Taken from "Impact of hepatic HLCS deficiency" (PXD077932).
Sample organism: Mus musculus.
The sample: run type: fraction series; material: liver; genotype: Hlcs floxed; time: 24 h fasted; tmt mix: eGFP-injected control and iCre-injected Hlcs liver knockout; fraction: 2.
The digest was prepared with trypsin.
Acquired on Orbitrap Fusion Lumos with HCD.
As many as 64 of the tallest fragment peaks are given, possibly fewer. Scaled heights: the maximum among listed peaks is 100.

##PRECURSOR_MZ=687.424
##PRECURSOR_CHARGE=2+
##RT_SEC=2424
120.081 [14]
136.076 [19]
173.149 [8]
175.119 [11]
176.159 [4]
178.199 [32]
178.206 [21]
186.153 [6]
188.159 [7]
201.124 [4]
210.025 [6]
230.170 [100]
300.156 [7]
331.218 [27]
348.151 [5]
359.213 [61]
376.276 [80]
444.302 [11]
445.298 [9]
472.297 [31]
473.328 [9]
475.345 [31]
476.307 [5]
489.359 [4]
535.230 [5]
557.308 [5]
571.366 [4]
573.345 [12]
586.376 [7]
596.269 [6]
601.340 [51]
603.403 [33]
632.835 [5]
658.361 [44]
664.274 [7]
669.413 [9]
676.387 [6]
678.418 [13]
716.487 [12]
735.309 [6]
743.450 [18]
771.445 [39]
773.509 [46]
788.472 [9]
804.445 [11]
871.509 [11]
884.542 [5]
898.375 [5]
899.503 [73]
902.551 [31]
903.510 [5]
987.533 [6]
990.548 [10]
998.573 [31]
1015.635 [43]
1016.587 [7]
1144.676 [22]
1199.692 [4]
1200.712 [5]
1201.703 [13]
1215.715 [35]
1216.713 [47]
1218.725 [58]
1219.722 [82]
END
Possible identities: {"[+229.1629]-ELEGLQVK[+229.1629]": 0.99}
Mods: a TMT 6/10/11-plex tag on the N-terminus and a TMT 6/10/11-plex tag on K8
Formula: C56[13C]8H110N12[15N]2O18
Matched intensity: 60%
Bond coverage: 7 of 7
Source protein: Alpha-taxilin (Txlna, Q6PAM1)
Protein's organism: Mus musculus
Fragment matches: 230.17 = whole tag, 300.16 = int. LEG, 331.22 = a1+, 359.21 = b1+, 376.28 = y1+, 444.30 = a2+, 472.30 = b2+, 475.35 = y2+, 573.35 = a3+, 586.38 = y3-NH3+, 601.34 = b3+, 603.40 = y3+, 658.36 = b4+, 678.42 = precursor-H2O++, 716.49 = y4+, 743.45 = a5+, 771.45 = b5+, 773.51 = y5+, 871.51 = a6+, 884.54 = y6-H2O+, 899.50 = b6+, 902.55 = y6+, 998.57 = b7+, 1015.64 = y7+